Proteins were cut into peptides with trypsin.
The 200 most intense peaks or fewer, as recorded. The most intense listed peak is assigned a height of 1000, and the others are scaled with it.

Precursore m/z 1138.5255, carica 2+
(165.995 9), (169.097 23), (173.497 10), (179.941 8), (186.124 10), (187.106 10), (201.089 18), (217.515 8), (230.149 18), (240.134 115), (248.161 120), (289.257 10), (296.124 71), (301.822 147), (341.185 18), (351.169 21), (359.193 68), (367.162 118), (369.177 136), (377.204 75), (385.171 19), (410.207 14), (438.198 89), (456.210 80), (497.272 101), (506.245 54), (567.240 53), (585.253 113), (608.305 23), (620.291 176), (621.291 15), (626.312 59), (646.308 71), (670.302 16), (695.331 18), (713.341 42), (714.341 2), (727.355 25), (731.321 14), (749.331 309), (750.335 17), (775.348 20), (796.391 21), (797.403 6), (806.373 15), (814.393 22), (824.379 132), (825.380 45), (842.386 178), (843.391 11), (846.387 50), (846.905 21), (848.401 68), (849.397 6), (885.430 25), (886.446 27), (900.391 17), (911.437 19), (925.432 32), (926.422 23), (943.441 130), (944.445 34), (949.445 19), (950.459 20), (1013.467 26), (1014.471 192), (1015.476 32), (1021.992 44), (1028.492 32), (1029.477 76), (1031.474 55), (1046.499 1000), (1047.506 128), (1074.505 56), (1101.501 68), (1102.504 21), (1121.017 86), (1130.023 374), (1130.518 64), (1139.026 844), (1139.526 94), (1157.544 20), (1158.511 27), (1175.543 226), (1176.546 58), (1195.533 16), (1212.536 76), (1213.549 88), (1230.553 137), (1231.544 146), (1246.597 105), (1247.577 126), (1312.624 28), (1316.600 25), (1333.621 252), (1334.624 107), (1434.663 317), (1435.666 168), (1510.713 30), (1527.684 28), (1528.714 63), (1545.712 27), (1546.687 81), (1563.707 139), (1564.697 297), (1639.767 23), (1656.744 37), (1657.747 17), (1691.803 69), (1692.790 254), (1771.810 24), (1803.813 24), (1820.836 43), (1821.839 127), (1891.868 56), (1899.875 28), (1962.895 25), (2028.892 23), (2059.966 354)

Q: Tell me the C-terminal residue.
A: The residue is lysine (K).

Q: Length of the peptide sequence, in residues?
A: Residues: 21.

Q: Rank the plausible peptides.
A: ESPAAEKETSAEPTVENEETK
Estimated probability: 0.99
Also possible: -

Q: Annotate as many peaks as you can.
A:
248.161 y2
377.204 y3
506.245 y4
620.291 y5
749.331 y6
848.401 y7
949.445 y8
1046.499 y9
1175.543 y10
1246.597 y11
1333.621 y12
1434.663 y13
1563.707 y14
1691.803 y15
846.387 y15(2+)
1820.836 y16
1891.868 y17
1962.895 y18
2059.966 y19
385.171 b4
456.210 b5
585.253 b6
713.341 b7
842.386 b8
943.441 b9
1101.501 b11
1230.553 b12
1656.744 b16
1899.875 b18
2028.892 b19
230.149 y2-H2O
359.193 y3-H2O
731.321 y6-H2O
1028.492 y9-H2O
1029.477 y9-NH3
1157.544 y10-H2O
1158.511 y10-NH3
1316.600 y12-NH3
1545.712 y14-H2O
1546.687 y14-NH3
1803.813 y16-NH3
1021.992 y19-NH3(2+)
296.124 b3-H2O
367.162 b4-H2O
438.198 b5-H2O
567.240 b6-H2O
695.331 b7-H2O
824.379 b8-H2O
925.432 b9-H2O
926.422 b9-NH3
1212.536 b12-H2O
1510.713 b15-NH3
814.393 a8
1130.023 precursor-NH3(2+)
169.097 internal PA
201.089 internal AE
240.134 internal PAA
369.177 internal PAAE
497.272 internal PAAEK
626.312 internal PAAEKE
670.302 internal PTVENE
621.291 y5 13C
714.341 b7 13C
750.335 y6 13C
825.380 b8-H2O 13C
843.391 b8 13C
849.397 y7 13C
944.445 b9 13C
1047.506 y9 13C
1102.504 b11 13C
1130.518 precursor-NH3(2+) 13C
1176.546 y10 13C
1213.549 b12-H2O 13C
1334.624 y12 13C
1435.666 y13 13C
1657.747 b16 13C